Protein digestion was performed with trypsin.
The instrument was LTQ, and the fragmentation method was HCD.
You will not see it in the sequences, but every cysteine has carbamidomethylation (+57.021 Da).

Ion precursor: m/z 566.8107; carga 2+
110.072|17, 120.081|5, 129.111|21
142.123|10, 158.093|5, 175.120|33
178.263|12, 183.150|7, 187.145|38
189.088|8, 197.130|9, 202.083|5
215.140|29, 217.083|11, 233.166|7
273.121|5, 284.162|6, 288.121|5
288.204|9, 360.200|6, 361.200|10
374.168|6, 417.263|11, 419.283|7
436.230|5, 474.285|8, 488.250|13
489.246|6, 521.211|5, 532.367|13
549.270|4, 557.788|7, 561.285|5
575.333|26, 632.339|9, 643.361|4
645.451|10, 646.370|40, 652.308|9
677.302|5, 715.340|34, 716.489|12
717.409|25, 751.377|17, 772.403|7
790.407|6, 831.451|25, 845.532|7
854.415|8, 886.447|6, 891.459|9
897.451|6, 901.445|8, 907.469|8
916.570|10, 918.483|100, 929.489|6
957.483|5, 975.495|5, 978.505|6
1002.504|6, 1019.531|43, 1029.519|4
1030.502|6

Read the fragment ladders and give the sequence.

The precursor ion (m/z 566.8107, charge 2+) has a neutral mass of 1131.607 Da.

Start at 19.018 (water plus a proton) and follow the y series from the C-terminus:
y1 175.120: +156.102 = R
y2 361.200: +186.080 = W
y3 474.285: +113.085 = L/I
y4 575.333: +101.048 = T
y5 646.370: +71.037 = A
y6 717.409: +71.039 = A
y7 831.451: +114.042 = N
y8 918.483: +87.032 = S
y9 1019.531: +101.048 = T
How far from the last y ion to MH+? 113.08 = L/I

Peptide matched to the spectrum: ITSNAATLWR, computed mass 1131.604 Da. These steps cannot tell L from I.

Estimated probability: 99%
Ion assignments: 918.48 is y8, 1019.53 is y9, 646.37 is y5, 187.15 is a2, 175.12 is y1, 215.14 is b2, 575.33 is y4, 717.41 is y6, 831.45 is y7, 361.20 is y2, 197.13 is b2-H2O, 474.29 is y3, 189.09 is internal-TS, 374.17 is internal-TSNA, 1002.50 is y9-NH3, 284.16 is b3-H2O, 202.08 is internal-SN, 273.12 is internal-SNA, 158.09 is y1-NH3
Probably co-isolated: GVAGVVTDGGFR/2 at m/z 567.80, with 436.23 is y4, 652.31 is y6, 751.38 is y7, 907.47 is y9, 978.51 is y10